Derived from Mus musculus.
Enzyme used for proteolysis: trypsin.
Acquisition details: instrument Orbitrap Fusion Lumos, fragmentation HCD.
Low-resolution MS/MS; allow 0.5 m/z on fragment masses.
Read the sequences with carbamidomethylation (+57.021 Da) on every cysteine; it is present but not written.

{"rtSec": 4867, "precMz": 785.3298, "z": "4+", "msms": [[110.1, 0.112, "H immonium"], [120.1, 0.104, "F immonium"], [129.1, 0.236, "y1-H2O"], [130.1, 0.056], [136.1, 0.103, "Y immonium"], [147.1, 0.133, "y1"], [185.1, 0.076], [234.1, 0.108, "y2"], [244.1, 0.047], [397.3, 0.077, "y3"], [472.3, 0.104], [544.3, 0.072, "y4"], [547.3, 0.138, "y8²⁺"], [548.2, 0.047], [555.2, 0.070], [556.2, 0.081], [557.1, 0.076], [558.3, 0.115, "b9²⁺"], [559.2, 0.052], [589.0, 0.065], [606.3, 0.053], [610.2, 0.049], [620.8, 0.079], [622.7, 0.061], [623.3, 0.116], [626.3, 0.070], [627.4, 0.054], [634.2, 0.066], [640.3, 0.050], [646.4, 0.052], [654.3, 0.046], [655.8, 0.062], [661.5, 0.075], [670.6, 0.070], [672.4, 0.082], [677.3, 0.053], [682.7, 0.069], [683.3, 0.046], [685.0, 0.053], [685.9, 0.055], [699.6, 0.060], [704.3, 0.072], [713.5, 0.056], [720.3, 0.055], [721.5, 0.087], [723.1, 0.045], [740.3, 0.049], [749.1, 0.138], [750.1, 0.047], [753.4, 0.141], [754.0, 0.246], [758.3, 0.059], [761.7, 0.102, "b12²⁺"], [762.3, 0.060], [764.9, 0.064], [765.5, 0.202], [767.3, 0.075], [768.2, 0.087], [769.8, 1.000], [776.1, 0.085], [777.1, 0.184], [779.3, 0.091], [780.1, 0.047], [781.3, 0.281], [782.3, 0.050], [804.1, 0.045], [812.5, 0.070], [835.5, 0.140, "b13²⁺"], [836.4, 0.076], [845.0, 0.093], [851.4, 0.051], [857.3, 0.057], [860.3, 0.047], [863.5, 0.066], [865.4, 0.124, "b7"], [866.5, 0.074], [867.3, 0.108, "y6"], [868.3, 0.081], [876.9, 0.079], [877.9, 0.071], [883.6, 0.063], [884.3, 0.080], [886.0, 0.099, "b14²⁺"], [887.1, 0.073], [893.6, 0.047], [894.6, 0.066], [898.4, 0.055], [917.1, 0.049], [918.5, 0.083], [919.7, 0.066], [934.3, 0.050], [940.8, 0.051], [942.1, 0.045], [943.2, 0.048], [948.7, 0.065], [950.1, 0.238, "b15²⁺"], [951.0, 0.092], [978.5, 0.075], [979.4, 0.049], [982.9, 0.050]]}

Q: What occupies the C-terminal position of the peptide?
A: Residue: lysine (K).

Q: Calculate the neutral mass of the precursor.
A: 3137.290 Da, which is the difference m/z − 1.00728 multiplied by 4.

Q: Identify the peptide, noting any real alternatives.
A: KGDQCEFLHEYDM[+15.9949]TKM[+15.9949]PECYFYSK [99%]

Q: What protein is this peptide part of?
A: Cleavage and polyadenylation specificity factor subunit 4 (Cpsf4, Q8BQZ5), residues 78 to 101.

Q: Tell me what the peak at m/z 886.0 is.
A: The signal at m/z 886.0 corresponds to b14²⁺, namely the first 14 residues (KGDQCEFLHEYDMT), charge 2+.

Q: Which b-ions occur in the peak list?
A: b7, b9, b12, b13, b14 and b15.